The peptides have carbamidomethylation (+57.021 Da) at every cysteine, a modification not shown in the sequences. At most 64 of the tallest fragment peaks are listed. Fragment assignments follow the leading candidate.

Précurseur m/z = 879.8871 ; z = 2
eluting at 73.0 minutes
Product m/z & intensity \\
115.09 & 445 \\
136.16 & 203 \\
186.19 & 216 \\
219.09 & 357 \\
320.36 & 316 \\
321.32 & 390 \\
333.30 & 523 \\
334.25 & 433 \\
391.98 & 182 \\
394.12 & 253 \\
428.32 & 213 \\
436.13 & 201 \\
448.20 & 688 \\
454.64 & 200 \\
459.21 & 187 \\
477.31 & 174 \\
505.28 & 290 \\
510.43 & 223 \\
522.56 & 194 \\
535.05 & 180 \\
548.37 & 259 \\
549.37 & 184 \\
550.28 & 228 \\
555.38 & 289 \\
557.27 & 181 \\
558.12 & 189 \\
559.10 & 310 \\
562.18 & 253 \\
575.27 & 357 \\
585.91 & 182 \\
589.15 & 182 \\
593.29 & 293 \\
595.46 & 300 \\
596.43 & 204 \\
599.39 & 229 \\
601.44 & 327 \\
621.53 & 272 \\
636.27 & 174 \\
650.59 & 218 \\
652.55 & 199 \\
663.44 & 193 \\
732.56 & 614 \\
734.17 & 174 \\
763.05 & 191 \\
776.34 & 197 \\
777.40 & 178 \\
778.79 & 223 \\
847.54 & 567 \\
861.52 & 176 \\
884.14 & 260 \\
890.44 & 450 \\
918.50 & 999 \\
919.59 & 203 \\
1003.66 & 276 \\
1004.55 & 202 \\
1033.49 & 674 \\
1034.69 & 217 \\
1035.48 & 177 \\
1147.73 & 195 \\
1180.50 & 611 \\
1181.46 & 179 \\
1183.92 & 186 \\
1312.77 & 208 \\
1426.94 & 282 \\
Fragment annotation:
y8	732.56
y9 +D	847.54
y10 +A	918.50
y11 +D	1033.49
y12 +F	1180.50
b1 +(carb)-A	115.09
b2 +A	186.19
b4 +FD	448.20
y4-H2O	428.32
y6-NH3	601.44
y3 or b3	333.30
y10 isotope	919.59
y12 isotope	1181.46
First choice: (carb)-AAFDMFDADGGGDISVK [0.80] or another sequence or form [0.20]

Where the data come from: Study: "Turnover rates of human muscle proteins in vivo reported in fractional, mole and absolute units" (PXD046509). Species: Homo sapiens. Sample conditions: material: vastus lateralis muscle; clinical group: healthy, physically active; treatment: daily deuterium oxide (D2O) intake; time: day 8 of D2O intake. Proteolysis: trypsin. Acquisition: HCD on Q Exactive HF. The fragment scans are low resolution (about ±0.5 m/z).